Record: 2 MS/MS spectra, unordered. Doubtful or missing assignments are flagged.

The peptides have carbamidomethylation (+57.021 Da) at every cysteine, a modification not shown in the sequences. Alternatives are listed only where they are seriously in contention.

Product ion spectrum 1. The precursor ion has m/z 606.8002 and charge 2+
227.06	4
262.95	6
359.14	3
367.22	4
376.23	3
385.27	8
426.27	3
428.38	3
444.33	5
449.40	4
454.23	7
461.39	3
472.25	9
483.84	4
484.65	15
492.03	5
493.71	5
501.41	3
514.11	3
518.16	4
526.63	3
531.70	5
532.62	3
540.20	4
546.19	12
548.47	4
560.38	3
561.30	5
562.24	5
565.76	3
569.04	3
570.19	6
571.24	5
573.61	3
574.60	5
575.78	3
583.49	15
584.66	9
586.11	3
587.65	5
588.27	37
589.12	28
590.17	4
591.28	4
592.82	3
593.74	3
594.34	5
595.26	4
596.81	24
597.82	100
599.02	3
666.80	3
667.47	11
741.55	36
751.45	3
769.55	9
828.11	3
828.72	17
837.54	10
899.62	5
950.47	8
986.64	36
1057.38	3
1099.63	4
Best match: not identified

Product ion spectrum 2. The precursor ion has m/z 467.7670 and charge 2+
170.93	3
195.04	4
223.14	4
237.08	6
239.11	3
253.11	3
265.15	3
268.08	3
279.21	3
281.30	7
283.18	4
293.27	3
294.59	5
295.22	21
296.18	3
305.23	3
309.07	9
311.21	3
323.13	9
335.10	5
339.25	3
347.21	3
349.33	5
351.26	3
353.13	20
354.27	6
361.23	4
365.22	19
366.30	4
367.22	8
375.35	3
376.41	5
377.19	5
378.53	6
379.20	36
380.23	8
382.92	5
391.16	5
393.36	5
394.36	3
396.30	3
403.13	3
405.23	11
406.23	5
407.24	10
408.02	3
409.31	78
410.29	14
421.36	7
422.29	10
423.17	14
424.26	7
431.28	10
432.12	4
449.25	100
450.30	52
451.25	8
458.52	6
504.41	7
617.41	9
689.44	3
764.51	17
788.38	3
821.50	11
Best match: unknown

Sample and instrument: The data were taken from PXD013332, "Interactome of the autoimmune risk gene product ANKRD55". Taxonomy: Homo sapiens. Peptides were generated by digestion with trypsin. Fragmentation was carried out by CID. The fragment scans are low resolution (about ±0.5 m/z).